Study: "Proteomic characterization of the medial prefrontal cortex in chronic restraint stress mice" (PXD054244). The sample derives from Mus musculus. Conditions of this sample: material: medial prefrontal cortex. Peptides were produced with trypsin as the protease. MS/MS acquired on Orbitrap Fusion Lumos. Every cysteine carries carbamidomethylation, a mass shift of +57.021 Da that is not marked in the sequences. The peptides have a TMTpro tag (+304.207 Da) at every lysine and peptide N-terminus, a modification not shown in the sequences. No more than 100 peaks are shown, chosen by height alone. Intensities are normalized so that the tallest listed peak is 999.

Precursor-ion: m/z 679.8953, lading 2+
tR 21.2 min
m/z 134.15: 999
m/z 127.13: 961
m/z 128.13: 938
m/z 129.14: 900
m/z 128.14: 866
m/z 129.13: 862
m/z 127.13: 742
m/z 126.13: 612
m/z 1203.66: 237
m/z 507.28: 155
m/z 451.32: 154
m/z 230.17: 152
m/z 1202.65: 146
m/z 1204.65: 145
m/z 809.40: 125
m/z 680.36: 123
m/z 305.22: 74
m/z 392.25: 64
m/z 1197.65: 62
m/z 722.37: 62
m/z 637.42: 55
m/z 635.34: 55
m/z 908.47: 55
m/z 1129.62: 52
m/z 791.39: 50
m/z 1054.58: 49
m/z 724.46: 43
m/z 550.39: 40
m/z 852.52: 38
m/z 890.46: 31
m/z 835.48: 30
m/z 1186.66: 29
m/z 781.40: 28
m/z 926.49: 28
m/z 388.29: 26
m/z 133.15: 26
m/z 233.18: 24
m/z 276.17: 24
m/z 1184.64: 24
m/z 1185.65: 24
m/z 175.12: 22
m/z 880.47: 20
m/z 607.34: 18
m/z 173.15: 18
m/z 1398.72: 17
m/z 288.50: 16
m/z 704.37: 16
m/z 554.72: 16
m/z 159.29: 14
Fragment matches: 451.32 [y1]; 550.39 [y2]; 637.42 [y3]; 724.46 [y4]; 852.52 [y5]; 392.25 [b1]; 507.28 [b2]; 635.34 [b3]; 722.37 [b4]; 809.40 [b5]; 908.47 [b6]; 835.48 [y5-NH3]; 791.39 [b5-H2O]; 890.46 [b6-H2O]; 607.34 [a3]; 880.47 [a6]; 305.22 [tag ion]; 126.13 [reporter]; 127.13 [reporter]; 127.13 [reporter]; 128.13 [reporter]; 128.14 [reporter]; 129.13 [reporter]; 129.14 [reporter]; 133.15 [reporter]; 134.15 [reporter]
Candidates:
1) SDQSSVK - 99%
Modified residues: only the fixed ones | Formula: C45[13C]14H101N11[15N]4O20 | Error: +4.6 ppm | Bonds covered: 6 of 6 | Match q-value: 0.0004 | Protein: 3'-5' RNA helicase YTHDC2 (Ythdc2, B2RR83) | Position in protein: 1263-1269 | Residues whose order the peaks leave open: none